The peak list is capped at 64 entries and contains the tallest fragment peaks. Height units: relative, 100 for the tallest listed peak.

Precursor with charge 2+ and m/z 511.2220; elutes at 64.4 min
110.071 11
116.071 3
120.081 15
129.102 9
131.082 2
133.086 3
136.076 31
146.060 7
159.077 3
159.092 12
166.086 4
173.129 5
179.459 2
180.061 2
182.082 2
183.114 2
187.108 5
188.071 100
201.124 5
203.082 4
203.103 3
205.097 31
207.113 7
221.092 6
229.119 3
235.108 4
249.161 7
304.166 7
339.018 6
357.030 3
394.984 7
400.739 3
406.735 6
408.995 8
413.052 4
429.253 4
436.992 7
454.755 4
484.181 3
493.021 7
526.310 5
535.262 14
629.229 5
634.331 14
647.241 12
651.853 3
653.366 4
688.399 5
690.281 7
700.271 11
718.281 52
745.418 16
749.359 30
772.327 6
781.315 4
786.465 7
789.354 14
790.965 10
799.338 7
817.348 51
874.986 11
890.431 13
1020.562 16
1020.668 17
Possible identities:
1. HSDGSYAVW (0.98)
Modifications: none
Chemical formula: C46H60N12O15
Error: -0.6 ppm
Explained intensity: 37%
Backbone bonds with an ion: 4 of 8
Protein: Lethal(2) giant larvae protein homolog 1 (LLGL1, Q15334)
Observed mass: 1020.429 Da
Explained peaks: b7 at 718.281, b8 at 817.348, y1 at 205.097, imm Y at 136.076, a8 at 789.354, b6 at 647.241, imm W at 159.092, b7-H2O at 700.271, imm H at 110.071, a7 at 690.281, b8-H2O at 799.338, y2 at 304.166, b6-H2O at 629.229, b5 at 484.181

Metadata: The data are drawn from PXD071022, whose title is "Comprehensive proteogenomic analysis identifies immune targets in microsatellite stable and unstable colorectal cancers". This one is from Homo sapiens. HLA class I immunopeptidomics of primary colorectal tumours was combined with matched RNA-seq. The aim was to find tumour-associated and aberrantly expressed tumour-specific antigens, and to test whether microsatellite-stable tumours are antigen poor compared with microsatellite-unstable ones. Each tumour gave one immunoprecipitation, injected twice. Recorded for this sample: material: primary tumor tissue (colon); clinical group: colorectal adenocarcinoma; extract: HLA class I peptides (W6/32 immunoprecipitation). Enzyme: none (no digestion step). The instrument in this experiment was Orbitrap Ascend.